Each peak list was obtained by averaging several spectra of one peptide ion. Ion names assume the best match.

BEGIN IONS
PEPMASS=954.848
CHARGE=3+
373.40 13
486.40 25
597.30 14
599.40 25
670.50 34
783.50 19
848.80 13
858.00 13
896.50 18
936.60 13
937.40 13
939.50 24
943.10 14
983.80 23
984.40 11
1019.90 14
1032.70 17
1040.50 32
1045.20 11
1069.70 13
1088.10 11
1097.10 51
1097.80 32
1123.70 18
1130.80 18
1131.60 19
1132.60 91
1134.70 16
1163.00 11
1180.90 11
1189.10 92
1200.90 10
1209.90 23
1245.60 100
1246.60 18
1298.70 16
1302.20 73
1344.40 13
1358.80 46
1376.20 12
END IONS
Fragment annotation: 373.40 (y(3)); 486.40 (y(4)); 670.50 (y(6)); 783.50 (y(7)); 896.50 (y(8)); 1130.80 (y(10)); 1209.90 (y(22)++); 1131.60 (b(9)); 983.80 (b(17)++); 1040.50 (b(18)++); 1097.10 (b(19)++); 1189.10 (b(21)++); 1302.20 (b(23)++); 1358.80 (b(24)++); 1088.10 (b(19)-H2O++); 599.40 (y(5) or b(5)); 1123.70 (b(20)-H2O++ or y(20)-H2O++); 1132.60 (b(20)++ or y(20)++); 1200.90 (y(22)-H2O++ or y(11)-NH3); 1245.60 (b(10) or b(22)++)
Top candidate: WEEPGQQLYNVEATSYALLALLLLK - 90%
Modified residues: none
Formula: C134H208N30O39
Backbone bonds with an ion: 10 of 24
Source protein: Complement C3 (C3, P01026)
Position in protein: 1220-1244
Organism: Rattus norvegicus

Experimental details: This one is from Rattus norvegicus. Fragmentation: CID. Fragment m/z values are accurate only to about 0.5.